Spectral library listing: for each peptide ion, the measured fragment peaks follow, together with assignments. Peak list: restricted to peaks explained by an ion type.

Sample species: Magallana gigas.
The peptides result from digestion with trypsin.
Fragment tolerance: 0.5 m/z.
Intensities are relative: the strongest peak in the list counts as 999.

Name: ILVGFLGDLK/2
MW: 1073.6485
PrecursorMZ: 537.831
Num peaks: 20
199.2 150 a2
227.2 276 b2
260.3 49 y2
326.3 79 b3
424.9 157 y8++
432.3 98 y4
481.4 31 y9++
502.4 34 a5
528.5 374 precursor-H2O++
530.3 40 b5
545.4 55 y5
643.5 67 b6
692.4 100 y6
700.6 53 b7
731.6 33 y7-H2O
749.5 349 y7
750.5 90 y7 13C
815.5 73 b8
848.5 999 y8
849.5 294 y8 13C
Confidence: firm

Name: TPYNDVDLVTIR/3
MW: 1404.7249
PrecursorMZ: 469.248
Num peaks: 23
175.1 143 y1
244.7 159 y4++
288.3 118 y2
301.4 162 y5++
345.9 109 b6++
358.8 117 y6++
389.3 999 y3
390.3 118 y3 13C
403.5 126 b7++
459.9 675 b8++
488.4 528 y4
489.3 80 y4 13C
500.4 333 b9-H2O++
509.4 901 b9++
559.9 200 b10++
591.2 185 b5
601.5 83 y5
690.4 100 b6
716.5 203 y6
805.4 389 b7
806.4 94 b7 13C
918.5 287 b8
919.4 85 b8 13C
Confidence: firm

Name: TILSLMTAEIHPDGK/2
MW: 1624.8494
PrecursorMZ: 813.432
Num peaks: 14
416.3 365 y4
553.4 215 y5
666.5 175 y6
706.5 485 y13++
795.6 999 y7
796.5 278 y7 13C
804.5 532 precursor-H2O++
866.6 286 y8
967.5 491 y9
968.5 199 y9 13C
1098.6 450 y10
1099.6 190 y10 13C
1210.7 415 b11
1211.7 304 y11
Confidence: firm